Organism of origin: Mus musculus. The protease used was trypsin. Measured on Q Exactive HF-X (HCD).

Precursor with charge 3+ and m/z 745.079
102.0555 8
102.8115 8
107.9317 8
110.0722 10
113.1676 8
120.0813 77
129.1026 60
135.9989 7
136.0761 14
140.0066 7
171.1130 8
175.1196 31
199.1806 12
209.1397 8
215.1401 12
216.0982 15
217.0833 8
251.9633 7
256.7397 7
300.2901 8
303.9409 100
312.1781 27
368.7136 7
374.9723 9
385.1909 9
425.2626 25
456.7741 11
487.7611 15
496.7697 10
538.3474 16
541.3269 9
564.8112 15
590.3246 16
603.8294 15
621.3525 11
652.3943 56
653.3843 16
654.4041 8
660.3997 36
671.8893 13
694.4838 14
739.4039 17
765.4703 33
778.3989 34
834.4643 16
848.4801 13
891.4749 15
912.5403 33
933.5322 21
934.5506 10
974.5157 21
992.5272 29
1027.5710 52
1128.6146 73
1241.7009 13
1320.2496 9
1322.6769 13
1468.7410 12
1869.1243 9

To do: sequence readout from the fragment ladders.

The neutral mass calculated from the precursor m/z 745.079 and charge 3+ is 2232.215 Da.

The y ions, taken from the C-terminus, build up from water plus a proton (19.018):
y1 175.1196: +156.1018 = R
y2 312.1781: +137.0585 = H
y3 425.2626: +113.0845 = L/I
y4 538.3474: +113.0848 = L/I
y5 652.3943: +114.0469 = N
y6 765.4703: +113.0760 = L/I
y7 912.5403: +147.0700 = F
y8 1027.5710: +115.0307 = D
y9 1128.6146: +101.0436 = T
y10 1241.7009: +113.0863 = L/I
The gap from the last y ion to the whole peptide (MH+) is 991.52, which corresponds to a gap (residues unknown)

b fragments, read from the N-terminus, starting with one proton (1.007):
b 590.3246: +589.3173 = a gap (residues unknown)
b 778.3989: +188.0743 = a gap, perhaps G + M, or S + T
b 891.4749: +113.0760 = L/I
b 992.5272: +101.0523 = T
b 1468.7410: +476.2138 = a gap (residues unknown)

Putting the steps together: [589.3173 Da][188.0743 Da]LTLTDFLNLLHR. This is not a full sequence. Any L could be I.

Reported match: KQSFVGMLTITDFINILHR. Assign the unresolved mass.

KQSFV weighs 589.322, for the gap of 589.3173.
GM weighs 188.062, for the gap of 188.0743.
The whole peptide comes to 2232.209 Da, against 2232.215 measured.

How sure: 99%
Peak labels: 110.0722 Imm-H, 120.0813 Imm-F, 175.1196 y1+, 215.1401 internal-LT, 216.0982 internal-QS, 217.0833 internal-TD, 312.1781 y2+, 425.2626 y3+, 456.7741 y7++, 487.7611 b9-H2O++, 496.7697 b9++, 538.3474 y4+, 564.8112 y9++, 590.3246 b5+, 603.8294 b11++, 621.3525 y10++, 652.3943 y5+, 671.8893 y11++, 739.4039 precursor-NH3+++, 765.4703 y6+, 778.3989 b7+, 891.4749 b8+, 912.5403 y7+, 974.5157 b9-H2O+, 992.5272 b9+, 1027.5710 y8+, 1128.6146 y9+, 1241.7009 y10+, 1468.7410 b13+